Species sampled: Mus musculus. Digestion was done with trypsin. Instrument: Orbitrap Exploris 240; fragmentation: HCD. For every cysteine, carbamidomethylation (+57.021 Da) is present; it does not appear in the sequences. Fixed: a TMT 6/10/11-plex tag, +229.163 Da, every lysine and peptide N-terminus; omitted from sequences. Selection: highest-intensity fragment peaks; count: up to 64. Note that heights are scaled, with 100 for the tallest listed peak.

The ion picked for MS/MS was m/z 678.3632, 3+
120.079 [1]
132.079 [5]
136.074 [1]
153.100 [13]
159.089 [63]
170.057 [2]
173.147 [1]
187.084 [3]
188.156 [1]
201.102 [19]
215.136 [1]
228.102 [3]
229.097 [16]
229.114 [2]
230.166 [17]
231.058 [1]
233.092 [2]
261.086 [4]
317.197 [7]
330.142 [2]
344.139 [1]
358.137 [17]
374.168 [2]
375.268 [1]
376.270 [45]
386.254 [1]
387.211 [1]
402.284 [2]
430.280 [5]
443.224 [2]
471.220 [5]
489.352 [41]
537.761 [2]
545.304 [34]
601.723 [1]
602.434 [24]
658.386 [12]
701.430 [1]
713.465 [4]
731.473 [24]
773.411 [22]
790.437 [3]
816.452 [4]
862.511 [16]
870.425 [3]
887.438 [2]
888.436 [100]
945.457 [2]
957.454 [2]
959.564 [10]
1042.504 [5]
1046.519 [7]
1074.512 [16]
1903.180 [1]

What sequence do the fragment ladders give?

The precursor ion at m/z 678.3632 carries charge 3+, so its neutral mass is 2032.068 Da.

From the C-terminus, the y series, with water plus one proton (19.018) as its origin:
y1 376.270: +357.252 = K(+229.16)
y2 489.352: +113.082 = L/I
y3 602.434: +113.082 = L/I
y4 731.473: +129.039 = E
y5 862.511: +131.038 = M
y6 959.564: +97.053 = P
Taking the last y ion from MH+ leaves 1073.51 = an unresolved gap

b ions in order from the N-terminus, measured from a proton (1.007):
b1 317.197: +316.190 = S with the terminal +229.16
b2 430.280: +113.083 = L/I
b3 545.304: +115.024 = D
b4 658.386: +113.082 = L/I
b5 773.411: +115.025 = D
b6 888.436: +115.025 = D
b7 1074.512: +186.076 = W

The matching peptide is SLDLDDWPMELIK; 2032.096 Da is its calculated mass. The mass differences alone cannot distinguish L from I.

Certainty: 99%
Assignments:
159.089  immonium W
201.102  PM-CO internal
229.097  PM internal
229.114  LD internal
230.166  intact tag
231.058  DD internal
233.092  ME-CO internal
261.086  ME internal
317.197  b1
344.139  DLD internal
358.137  PME internal
374.168  MEL internal
376.270  y1
402.284  a2
430.280  b2
471.220  PMEL internal
489.352  y2
545.304  b3
602.434  y3
658.386  b4
713.465  y4-H2O
731.473  y4
773.411  b5
862.511  y5
870.425  b6-H2O
888.436  b6
959.564  y6
1046.519  a7
1074.512  b7